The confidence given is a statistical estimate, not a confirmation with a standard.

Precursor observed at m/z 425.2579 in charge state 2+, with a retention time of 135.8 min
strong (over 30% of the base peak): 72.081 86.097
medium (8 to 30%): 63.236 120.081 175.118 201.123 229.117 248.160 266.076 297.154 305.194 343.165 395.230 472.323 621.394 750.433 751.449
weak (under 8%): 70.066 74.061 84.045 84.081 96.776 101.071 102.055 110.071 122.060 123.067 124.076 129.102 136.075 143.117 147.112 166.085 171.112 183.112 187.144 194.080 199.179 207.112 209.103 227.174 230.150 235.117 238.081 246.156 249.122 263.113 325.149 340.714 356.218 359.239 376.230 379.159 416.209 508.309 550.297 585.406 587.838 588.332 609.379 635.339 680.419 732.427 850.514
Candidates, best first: {"VEIIFTK": "70%", "VELIFTK": "25%"}
Mass alone cannot separate the I and L versions.
Fragment matches, assuming the first:
imm(V) 72.081
imm(L/I) 86.097
a2+ 201.123
b2+ 229.117
y5+ 621.394
y3+ 395.230
imm(F) 120.081
y2+ 248.160
y6+ 750.433
imm(E) 102.055
y4+ 508.309
internal-II-CO 199.179
y1+ 147.112
internal-II 227.174
y1-H2O+ 129.102
imm(K-NH3) 84.081
imm(T) 74.061
imm(E-H2O) 84.045
internal-FT 249.122
internal-EII 356.218
y2-H2O+ 230.150
y6-H2O+ 732.427

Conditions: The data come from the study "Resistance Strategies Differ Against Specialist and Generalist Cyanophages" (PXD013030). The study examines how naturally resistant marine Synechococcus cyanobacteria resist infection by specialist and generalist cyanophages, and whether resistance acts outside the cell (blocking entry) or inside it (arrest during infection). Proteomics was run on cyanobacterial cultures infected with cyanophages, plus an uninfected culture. Peptides were produced with trypsin as the protease. Instrument used: Q Exactive. Fragmentation used: HCD.